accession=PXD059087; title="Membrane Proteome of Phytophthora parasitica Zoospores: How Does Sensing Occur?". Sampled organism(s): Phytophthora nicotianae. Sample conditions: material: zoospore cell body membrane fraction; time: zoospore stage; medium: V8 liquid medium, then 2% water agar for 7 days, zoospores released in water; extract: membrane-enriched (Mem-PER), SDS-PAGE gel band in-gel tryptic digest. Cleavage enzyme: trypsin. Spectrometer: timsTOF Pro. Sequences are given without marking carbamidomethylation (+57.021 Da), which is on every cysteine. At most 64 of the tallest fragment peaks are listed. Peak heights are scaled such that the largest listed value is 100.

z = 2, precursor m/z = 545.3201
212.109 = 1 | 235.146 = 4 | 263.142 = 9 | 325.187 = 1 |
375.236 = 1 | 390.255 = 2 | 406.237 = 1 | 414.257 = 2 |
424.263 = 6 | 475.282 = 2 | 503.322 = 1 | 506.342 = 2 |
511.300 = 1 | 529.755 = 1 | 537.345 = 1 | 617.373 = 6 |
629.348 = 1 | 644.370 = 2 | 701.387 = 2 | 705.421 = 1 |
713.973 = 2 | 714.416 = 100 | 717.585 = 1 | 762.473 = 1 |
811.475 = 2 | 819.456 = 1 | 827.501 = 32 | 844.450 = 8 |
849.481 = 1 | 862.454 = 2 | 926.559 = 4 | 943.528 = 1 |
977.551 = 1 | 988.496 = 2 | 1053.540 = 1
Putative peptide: YVIPNLVSGK, 0.99
Calculated mass: 1088.6230 Da | Error: +2.4 ppm | Explained intensity: 77% | Bond coverage: 6 of 9 | Residues whose order the peaks leave open: L6-G9
Peak annotations:
mz,ion
503.322,y5
617.373,y6
714.416,y7
827.501,y8
414.257,y8++
926.559,y9
263.142,b2
943.528,b9
235.146,a2
325.187,IPN internal